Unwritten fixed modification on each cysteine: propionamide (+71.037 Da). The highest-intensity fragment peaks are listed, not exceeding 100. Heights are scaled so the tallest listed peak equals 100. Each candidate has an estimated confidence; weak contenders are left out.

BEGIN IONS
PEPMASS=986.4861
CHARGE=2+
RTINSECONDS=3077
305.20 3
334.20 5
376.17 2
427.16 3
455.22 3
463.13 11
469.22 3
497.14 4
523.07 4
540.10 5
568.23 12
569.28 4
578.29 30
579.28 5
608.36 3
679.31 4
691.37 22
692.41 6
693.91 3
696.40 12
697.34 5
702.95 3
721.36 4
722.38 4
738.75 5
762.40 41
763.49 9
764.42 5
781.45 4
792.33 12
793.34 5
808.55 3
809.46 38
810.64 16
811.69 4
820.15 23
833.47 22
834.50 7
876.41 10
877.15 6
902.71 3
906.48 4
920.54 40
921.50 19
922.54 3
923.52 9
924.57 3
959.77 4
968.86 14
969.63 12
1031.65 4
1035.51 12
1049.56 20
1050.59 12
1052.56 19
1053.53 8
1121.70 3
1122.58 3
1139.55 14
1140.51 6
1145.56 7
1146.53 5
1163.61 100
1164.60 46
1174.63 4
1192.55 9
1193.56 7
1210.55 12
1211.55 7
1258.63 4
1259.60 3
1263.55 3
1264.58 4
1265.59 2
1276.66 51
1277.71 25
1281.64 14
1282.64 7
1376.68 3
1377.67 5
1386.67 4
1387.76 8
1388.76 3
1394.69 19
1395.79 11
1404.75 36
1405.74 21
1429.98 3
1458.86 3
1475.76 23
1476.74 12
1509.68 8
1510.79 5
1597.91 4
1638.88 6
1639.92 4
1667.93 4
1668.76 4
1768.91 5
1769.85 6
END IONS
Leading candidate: GYIYAQINESAALDSATGK
How sure: firm
Molecular formula: C86H134N22O31
Intensity explained: 89%
Observed mass: 1970.958 Da
Stretches of unproven order: G1-Y2, G18-K19
Ions assigned: 1163.61 [y12], 1276.66 [y13], 1164.60 [y12 M+1], 762.40 [y8], 920.54 [y10], 809.46 [b7], 1404.75 [y14], 578.29 [y6], 1277.71 [y13 M+1], 820.15 [y16++], 1475.76 [y15], 833.47 [y9], 691.37 [y7], 1405.74 [y14 M+1], 1049.56 [y11], 1394.69 [b13], 1052.56 [b9], 921.50 [y10 M+1], 810.64 [b7 M+1], 1139.55 [b10], 1281.64 [b12], 696.40 [b6], 1050.59 [y11 M+1], 1476.74 [y15 M+1], 568.23 [b5], 792.33 [b7-NH3], 1210.55 [b11], 1035.51 [b9-NH3], 463.13 [y5], 1395.79 [b13 M+1], 876.41 [y17++], 1192.55 [b11-H2O], 763.49 [y8 M+1], 923.52 [b8], 1387.76 [y14-NH3], 1053.53 [b9 M+1], 1509.68 [b14], 1145.56 [y12-H2O], 1282.64 [b12 M+1], 1211.55 [b11 M+1], 834.50 [y9 M+1], 1638.88 [y16], 692.41 [y7 M+1], 1140.51 [b10 M+1], 1769.85 [b17 M+1], 1377.67 [b13-NH3], 697.34 [b6 M+1], 1510.79 [b14 M+1], 793.34 [b7-NH3 M+1], 1768.91 [b17], 334.20 [b3], 579.28 [y6 M+1], 1264.58 [b12-NH3], 906.48 [b8-NH3], 1258.63 [y13-H2O], 1667.93 [b16], 497.14 [b4], 1668.76 [b16 M+1], 679.31 [b6-NH3], 569.28 [b5 M+1], 1386.67 [y14-H2O], 781.45 [a7], 924.57 [b8 M+1], 1376.68 [b13-H2O], 305.20 [y3], 1263.55 [b12-H2O], 1388.76 [y14-NH3 M+1], 1122.58 [b10-NH3], 1121.70 [b10-H2O], 469.22 [a4], 702.95 [y14++], 376.17 [y4], 1265.59 [b12-NH3 M+1]

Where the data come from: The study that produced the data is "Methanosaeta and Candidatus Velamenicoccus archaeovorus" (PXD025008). The proteins were cleaved with trypsin. Which instrument and fragmentation? LTQ Orbitrap Velos and CID. MS2 resolution: low (0.5 m/z tolerance).